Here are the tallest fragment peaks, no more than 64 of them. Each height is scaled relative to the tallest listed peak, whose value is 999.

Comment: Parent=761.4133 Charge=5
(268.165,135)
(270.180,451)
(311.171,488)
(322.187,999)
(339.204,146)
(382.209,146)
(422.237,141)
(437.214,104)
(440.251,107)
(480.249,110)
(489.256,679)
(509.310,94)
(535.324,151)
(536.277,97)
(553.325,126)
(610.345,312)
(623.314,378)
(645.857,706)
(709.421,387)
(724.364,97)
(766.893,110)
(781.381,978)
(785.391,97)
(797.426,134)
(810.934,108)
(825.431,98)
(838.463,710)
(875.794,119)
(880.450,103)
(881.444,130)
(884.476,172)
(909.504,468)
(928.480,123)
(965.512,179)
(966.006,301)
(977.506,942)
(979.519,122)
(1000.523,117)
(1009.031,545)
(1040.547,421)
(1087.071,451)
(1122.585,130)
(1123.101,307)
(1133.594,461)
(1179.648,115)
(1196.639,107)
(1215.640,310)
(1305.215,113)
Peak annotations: 322.187 y2+, 781.381 y7+, 977.506 y9+, 489.256 y9++, 1009.031 y19++, 311.171 PVN internal, 1133.594 y11+, 270.180 b3+, 1087.071 y21++, 709.421 b8+, 623.314 y5+, 1215.640 y12-NH3+, 966.006 y18++ isotope, 965.512 y18++, 339.204 PGLA internal, 382.209 APVN internal, 268.165 PGL internal, 1122.585 y22++, 928.480 y17-NH3++, 875.794 y26+++, 1000.523 y19-NH3++, 766.893 y14++, 480.249 y9-H2O++, 440.251 PGLAT internal, 437.214 y3+, 880.450 y8+, 536.277 y4+, 724.364 y6+
Potential peptides:
* GLVPGLATLGVEAPVNAAGVSGQIVYHVGVPVGTSVDFR (prob. 0.90)
Elemental formula: C172H276N46O51
Monoisotopic mass: 3802.0418 Da
Matched intensity: 66%
Species: Myxococcus xanthus
Measured neutral mass: 3802.030 Da
Residues whose order the peaks leave open: G1-V3, P4-T8, L9-A13, P14-A17, G19-V20, G22-V25, Y26-V28, G29-V30, F38-R39

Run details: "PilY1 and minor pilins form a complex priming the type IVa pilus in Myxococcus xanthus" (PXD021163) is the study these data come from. The sample analysed here came from Myxococcus xanthus DK 1622. Cells lysed in 2% SLS at 95 °C, reduced (TCEP), alkylated (iodoacetamide), acetone precipitated, trypsin digested, C18 desalted; nanoLC C18 120 min gradient on Q Exactive Plus, data-dependent MS/MS, label-free quantification (iBAQ). Experimental condition: strain: DK1622 derivative. For digestion, trypsin was used.